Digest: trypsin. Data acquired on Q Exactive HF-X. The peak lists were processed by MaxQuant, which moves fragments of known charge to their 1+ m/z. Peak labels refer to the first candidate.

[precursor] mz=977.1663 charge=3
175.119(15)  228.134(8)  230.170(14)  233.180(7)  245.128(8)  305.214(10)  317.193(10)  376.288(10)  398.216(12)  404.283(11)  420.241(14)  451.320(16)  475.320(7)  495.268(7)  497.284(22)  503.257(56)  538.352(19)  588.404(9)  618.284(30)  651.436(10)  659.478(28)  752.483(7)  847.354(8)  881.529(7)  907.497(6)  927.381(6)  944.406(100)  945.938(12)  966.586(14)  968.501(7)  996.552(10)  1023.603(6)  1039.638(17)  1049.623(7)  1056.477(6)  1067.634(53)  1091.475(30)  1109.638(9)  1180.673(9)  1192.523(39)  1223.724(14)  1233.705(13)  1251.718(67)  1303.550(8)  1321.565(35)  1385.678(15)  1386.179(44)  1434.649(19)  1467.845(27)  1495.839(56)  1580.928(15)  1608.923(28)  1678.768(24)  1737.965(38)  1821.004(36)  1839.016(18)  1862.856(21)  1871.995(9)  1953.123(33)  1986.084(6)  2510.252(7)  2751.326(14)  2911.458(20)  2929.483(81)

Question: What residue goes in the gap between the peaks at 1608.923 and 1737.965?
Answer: The interval measures 129.042 and matches glutamate (E), residue mass 129.043.

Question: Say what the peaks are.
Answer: y1 +R (175.119) | y3 +AA (317.193) | y5 +GE (503.257) | y6 +D (618.284) | y8 +ND (847.354) | y9 +P (944.406) | y10 +F (1091.475) | y11 +T (1192.523) | y12 +E (1321.565) | y13 +I (1434.649) | y15 +PF (1678.768) | y17 +PS (1862.856) | y20 +K[TMTpro]NT (2510.252) | b1 +[TMTpro]-D (420.241) | b3 +K[TMTpro]N (966.586) | b4 +T (1067.634) | b6 +PS (1251.718) | b8 +PF (1495.839) | b9 +I (1608.923) | b10 +E (1737.965) | b11 +T (1839.016) | b12 +F (1986.084) | y9-NH3 (927.381) | y12-H2O (1303.550) | b4-H2O (1049.623) | b6-H2O (1233.705) | b11-H2O (1821.004) | a4 (1039.638) | a6 (1223.724) | a8 (1467.845) | a9 (1580.928) | precursor (2929.483) | internal-PF (245.128) | tag ion (305.214)

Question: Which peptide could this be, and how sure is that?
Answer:
- [TMTpro]-DK[TMTpro]NTPSPFIETFPNDDGEAAR, probability 99%

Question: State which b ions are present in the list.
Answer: b1, b3, b4, b6, b8, b9, b10, b11 and b12.